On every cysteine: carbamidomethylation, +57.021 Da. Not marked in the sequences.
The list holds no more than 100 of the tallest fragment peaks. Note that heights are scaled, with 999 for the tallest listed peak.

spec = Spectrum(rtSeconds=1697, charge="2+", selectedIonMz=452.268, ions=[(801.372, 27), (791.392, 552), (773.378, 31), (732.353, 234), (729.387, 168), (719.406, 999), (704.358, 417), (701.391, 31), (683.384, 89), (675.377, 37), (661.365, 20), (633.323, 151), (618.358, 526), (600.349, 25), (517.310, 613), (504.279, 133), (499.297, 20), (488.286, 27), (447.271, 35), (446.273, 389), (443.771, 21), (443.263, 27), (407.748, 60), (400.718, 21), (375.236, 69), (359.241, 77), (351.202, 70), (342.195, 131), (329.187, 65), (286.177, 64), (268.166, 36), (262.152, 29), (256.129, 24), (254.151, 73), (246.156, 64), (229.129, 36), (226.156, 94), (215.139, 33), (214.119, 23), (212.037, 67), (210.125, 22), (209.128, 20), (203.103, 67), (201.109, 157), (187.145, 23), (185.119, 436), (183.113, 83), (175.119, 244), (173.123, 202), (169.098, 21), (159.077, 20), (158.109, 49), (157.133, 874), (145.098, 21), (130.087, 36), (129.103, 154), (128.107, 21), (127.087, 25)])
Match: ALTTASIAR, probability 99%
Calculated monoisotopic mass: 902.5185 Da
Matched intensity: 53%
From protein: Transcriptional regulator, TetR family (BruAb1_1377, Q57CC6)
Residues: 38-46
Organism: Brucella abortus
Precursor neutral mass: 902.521 Da
Annotation: 175.12 = y1, 246.16 = y2, 359.24 = y3, 446.27 = y4, 517.31 = y5, 618.36 = y6, 719.41 = y7, 286.18 = b3, 229.13 = y2-17, 499.30 = y5-18, 600.35 = y6-18, 701.39 = y7-18, 351.20 = y7-18^2, 407.75 = y8-18^2, 268.17 = b3-18, 157.13 = a2, 443.26 = precursor-18^2, 159.08 = AS internal, 187.15 = LT-28 internal, 203.10 = TT internal, 215.14 = LT internal
Likely co-fragmented peptide: LSAEELSR, 2+, precursor 452.74. Ions: 262.15 = y2, 375.24 = y3, 504.28 = y4, 633.32 = y5, 704.36 = y6, 791.39 = y7

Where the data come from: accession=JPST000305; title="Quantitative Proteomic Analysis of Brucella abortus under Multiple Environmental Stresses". Sample source (organism): Brucella abortus. Sample conditions: strain: 104-M; material: cells. Cleavage enzyme: trypsin. For these measurements the instrument was Q Exactive.